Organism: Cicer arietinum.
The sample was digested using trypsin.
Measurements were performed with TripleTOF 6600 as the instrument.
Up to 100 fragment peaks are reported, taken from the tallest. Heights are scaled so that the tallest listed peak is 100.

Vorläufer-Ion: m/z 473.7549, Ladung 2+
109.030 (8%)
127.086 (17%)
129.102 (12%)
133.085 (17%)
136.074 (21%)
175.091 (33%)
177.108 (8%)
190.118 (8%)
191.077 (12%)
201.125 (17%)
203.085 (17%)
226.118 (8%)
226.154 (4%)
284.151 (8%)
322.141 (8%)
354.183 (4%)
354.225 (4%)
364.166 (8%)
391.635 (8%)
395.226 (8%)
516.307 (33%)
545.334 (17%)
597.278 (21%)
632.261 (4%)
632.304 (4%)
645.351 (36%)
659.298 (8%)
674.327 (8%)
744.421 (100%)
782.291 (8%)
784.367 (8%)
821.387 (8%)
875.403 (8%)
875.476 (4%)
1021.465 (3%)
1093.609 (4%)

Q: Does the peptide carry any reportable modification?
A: No, there is none to report.

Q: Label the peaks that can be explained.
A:
y4: 516.307
y5 +E: 645.351
y6 +V: 744.421
y7 +M: 875.476
b2 +AM: 203.085
b6: 659.298
a2: 175.091

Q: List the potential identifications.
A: AMVEDLLR (confidence 99%)

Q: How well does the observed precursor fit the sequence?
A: -0.1 ppm, based on a calculated m/z of 473.7550.

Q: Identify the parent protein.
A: Bifunctional dTDP-4-dehydrorhamnose 3,5-epimerase/dTDP-4-dehydrorhamnose reductase (LOC101505867, A0A1S2Z673), residues 153 to 160.